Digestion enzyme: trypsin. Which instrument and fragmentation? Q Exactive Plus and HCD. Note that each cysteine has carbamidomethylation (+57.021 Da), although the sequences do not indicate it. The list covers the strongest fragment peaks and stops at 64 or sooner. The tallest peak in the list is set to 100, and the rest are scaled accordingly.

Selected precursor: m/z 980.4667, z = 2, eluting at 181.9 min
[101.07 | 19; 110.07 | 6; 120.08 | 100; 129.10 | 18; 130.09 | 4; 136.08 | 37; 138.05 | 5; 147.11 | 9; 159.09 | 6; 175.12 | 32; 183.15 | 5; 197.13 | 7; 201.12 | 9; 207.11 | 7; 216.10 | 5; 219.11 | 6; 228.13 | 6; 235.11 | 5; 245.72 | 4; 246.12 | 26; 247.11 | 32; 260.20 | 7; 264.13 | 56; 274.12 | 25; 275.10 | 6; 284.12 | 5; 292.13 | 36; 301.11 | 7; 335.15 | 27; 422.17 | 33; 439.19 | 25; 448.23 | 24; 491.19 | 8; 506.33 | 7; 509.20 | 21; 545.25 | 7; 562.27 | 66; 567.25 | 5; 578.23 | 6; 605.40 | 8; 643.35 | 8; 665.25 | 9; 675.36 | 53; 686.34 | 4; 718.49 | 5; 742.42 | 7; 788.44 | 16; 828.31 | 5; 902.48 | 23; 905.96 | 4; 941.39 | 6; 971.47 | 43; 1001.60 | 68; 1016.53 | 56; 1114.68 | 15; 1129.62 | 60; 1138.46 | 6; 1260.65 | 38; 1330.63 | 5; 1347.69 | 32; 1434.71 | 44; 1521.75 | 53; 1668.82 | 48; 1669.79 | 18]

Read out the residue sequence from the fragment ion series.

Neutral precursor mass: 1958.919 Da, from m/z 980.4667 at charge 2+.

y ladder, starting at 19.018 for water plus a proton, read from the C-terminus:
y1 175.12: +156.10 = R
y2 335.15: +160.03 = C(+57.02)
y3 448.23: +113.08 = L/I
y4 562.27: +114.04 = N
y5 675.36: +113.09 = L/I
y6 788.44: +113.08 = L/I
y7 902.48: +114.04 = N
y8 1016.53: +114.05 = N
y9 1129.62: +113.09 = L/I
y10 1260.65: +131.03 = M
y11 1347.69: +87.04 = S
y12 1434.71: +87.02 = S
y13 1521.75: +87.04 = S
y14 1668.82: +147.07 = F
MH+ minus the last y ion: 291.11 = a gap that could be Q + Y

b series, reading in from the N-terminus, initial value a proton (1.007):
b2 292.13: +291.12 = a gap that could be Q + Y
b3 439.19: +147.06 = F

These singly charged ions give only part of the sequence: [291.12 Da]FSSSMLNNLLNLCR. Read L as L or I.

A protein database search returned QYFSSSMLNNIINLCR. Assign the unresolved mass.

- QY: calculated 291.122, observed 291.12
The peptide's calculated mass is 1958.934 Da.

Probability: 90%
Fragment assignments: 101.07 [a1]; 120.08 [F immonium]; 136.08 [Y immonium]; 175.12 [y1]; 207.11 [FS-CO internal]; 228.13 [LN internal]; 235.11 [FS internal]; 264.13 [a2]; 274.12 [b2-H2O]; 275.10 [b2-NH3]; 292.13 [b2]; 335.15 [y2]; 422.17 [b3-NH3]; 439.19 [b3]; 448.23 [y3]; 509.20 [b4-NH3]; 545.25 [y4-NH3]; 562.27 [y4]; 675.36 [y5]; 788.44 [y6]; 902.48 [y7]; 971.47 [precursor-H2O++]; 1016.53 [y8]; 1129.62 [y9]; 1260.65 [y10]; 1347.69 [y11]; 1434.71 [y12]; 1521.75 [y13]; 1668.82 [y14]